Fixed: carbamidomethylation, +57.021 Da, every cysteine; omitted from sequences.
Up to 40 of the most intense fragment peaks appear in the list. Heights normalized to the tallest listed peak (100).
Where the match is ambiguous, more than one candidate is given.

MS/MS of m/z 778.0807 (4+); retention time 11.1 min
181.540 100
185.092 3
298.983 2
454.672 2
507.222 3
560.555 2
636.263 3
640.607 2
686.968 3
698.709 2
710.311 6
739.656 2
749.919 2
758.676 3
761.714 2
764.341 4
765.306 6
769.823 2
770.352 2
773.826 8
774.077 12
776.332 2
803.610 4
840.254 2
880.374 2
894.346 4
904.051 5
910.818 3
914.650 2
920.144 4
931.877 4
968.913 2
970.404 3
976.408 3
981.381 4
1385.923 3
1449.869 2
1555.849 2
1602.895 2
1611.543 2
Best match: SPSEAADEEKEPQKNESSNASEEEACEK (90%)
Modified residues: only the fixed ones | Formula: C122H193N35O58S | Monoisotopic mass: 3108.2949 Da | Precursor error: -0.4 ppm | Backbone bonds with an ion: 7 of 27 | Source protein: Isoform 2 of Ran-binding protein 3 (RANBP3, Q9H6Z4-2) | Location: 219-246 | Species: Homo sapiens | Precursor neutral mass: 3108.294 Da | Residues whose order the peaks leave open: S1-P2, S3-E11, P12-A20, A25-K28
Peak labels:
mz,ion
185.092,b2
507.222,y4
636.263,y5
710.311,b20(3+)
765.306,y6
773.826,p-17(4+)
774.077,p-17(4+)+i
894.346,y7
968.913,y17(2+)
981.381,y8

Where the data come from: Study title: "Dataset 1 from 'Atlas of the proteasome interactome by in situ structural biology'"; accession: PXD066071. Organism of origin: Homo sapiens. Conditions of this sample: treatment: in situ SDA crosslinking with UV; fraction: SEC fraction 6. The proteins had been digested by trypsin. The measurements were made on Orbitrap Eclipse.